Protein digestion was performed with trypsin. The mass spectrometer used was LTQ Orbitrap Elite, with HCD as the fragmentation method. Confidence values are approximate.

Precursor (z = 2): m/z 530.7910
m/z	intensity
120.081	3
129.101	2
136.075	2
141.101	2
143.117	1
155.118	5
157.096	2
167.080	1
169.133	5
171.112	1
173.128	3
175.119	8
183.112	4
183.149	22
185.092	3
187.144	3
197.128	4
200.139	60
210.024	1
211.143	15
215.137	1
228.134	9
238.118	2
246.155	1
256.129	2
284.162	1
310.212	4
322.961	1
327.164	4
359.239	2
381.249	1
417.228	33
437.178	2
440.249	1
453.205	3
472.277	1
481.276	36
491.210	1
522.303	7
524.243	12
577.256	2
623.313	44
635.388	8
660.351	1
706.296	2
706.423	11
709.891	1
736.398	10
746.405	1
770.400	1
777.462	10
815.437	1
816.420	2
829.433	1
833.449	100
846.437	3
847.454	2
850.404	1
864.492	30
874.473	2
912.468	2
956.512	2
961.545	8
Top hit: NIPIVAYDR
Assignment confidence: 99%
PTMs: none
Molecular formula: C48H77N13O14
Calculated monoisotopic mass: 1059.5713 Da
Error: -3.6 ppm
Matched intensity: 63%
Bonds covered: 6 of 8
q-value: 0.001
Order not fixed by the main ion series: N1-I2, Y7-D8
Assignments: {"136.08": "immonium Y", "143.12": "int. VA-CO", "171.11": "int. VA", "175.12": "y1", "183.15": "int. IP-CO", "200.14": "a2", "211.14": "int. IP", "228.13": "b2", "310.21": "int. PIV", "381.25": "int. PIVA", "417.23": "y7++", "453.21": "y3", "524.24": "y4", "623.31": "y5", "736.40": "y6", "815.44": "y7-H2O", "816.42": "y7-NH3", "833.45": "y7"}